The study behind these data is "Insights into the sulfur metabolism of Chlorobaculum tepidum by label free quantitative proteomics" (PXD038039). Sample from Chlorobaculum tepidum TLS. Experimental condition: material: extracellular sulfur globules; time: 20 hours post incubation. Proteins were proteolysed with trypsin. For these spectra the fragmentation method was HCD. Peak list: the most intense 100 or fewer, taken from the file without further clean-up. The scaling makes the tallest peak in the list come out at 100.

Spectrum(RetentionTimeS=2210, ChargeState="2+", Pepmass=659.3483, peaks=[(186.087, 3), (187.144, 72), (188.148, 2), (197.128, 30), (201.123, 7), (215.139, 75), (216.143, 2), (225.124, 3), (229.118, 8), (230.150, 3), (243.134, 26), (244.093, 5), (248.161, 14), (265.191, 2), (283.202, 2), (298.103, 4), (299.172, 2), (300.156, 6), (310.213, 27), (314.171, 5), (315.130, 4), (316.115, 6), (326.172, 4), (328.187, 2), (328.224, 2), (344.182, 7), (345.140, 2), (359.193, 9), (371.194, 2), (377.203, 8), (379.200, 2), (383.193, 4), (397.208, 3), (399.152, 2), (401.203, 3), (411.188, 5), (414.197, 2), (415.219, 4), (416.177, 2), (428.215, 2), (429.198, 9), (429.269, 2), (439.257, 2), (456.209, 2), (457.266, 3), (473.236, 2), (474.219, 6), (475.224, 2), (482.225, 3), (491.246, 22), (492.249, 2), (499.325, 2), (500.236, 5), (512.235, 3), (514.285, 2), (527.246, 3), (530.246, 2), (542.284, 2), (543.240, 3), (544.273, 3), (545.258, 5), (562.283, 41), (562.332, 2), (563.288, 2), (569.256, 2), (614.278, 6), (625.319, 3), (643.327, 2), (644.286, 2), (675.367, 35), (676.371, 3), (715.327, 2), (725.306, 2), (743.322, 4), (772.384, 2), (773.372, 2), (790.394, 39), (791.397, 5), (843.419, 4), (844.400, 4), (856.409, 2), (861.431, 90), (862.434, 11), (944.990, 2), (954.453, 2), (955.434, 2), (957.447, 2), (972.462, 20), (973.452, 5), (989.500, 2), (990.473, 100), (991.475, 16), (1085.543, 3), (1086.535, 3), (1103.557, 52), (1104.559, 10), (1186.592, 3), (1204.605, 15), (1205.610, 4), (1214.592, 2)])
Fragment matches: 248.161: y2+; 377.203: y3+; 491.246: y4+; 562.283: y5+; 675.367: y6+; 790.394: y7+; 861.431: y8+; 990.473: y9+; 1103.557: y10+; 1204.605: y11+; 215.139: b2+; 328.224: b3+; 457.266: b4+; 643.327: b6+; 230.150: y2-H2O+; 359.193: y3-H2O+; 473.236: y4-H2O+; 474.219: y4-NH3+; 544.273: y5-H2O+; 545.258: y5-NH3+; 772.384: y7-H2O+; 773.372: y7-NH3+; 843.419: y8-H2O+; 844.400: y8-NH3+; 972.462: y9-H2O+; 973.452: y9-NH3+; 1085.543: y10-H2O+; 1086.535: y10-NH3+; 1186.592: y11-H2O+; 197.128: b2-H2O+; 310.213: b3-H2O+; 439.257: b4-H2O+; 625.319: b6-H2O+; 187.144: a2+; 429.269: a4+; 186.087: int AN; 201.123: int DI-CO; 225.124: int IE-H2O; 229.118: int DI; 243.134: int IE; 244.093: int NE; 298.103: int EAD-H2O; 299.172: int IAN; 300.156: int ADI; 314.171: int IEA; 315.130: int ANE; 316.115: int EAD; 326.172: int TIE-H2O; 344.182: int TIE; 345.140: int NET; 371.194: int ADIA; 414.197: int DIAN; 415.219: int TIEA; 416.177: int ANET; 428.215: int IANE; 429.198: int IEAD; 188.148: a2+ 13C; 216.143: b2+ 13C; 475.224: y4-NH3+ 13C; 492.249: y4+ 13C; 563.288: y5+ 13C; 676.371: y6+ 13C; 791.397: y7+ 13C; 862.434: y8+ 13C; 991.475: y9+ 13C; 1104.559: y10+ 13C; 1205.610: y11+ 13C
Top candidate: LTIEADIANETK
P(correct): 99%
Mods: none | Elemental formula: C56H96N14O22 | Calculated monoisotopic mass: 1316.6824 Da | Error: -0.2 ppm | Matched intensity: 91% | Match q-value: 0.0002 | Protein: Bacteriochlorophyll a protein (fmoA, Q46393) | Neutral mass: 1316.682 Da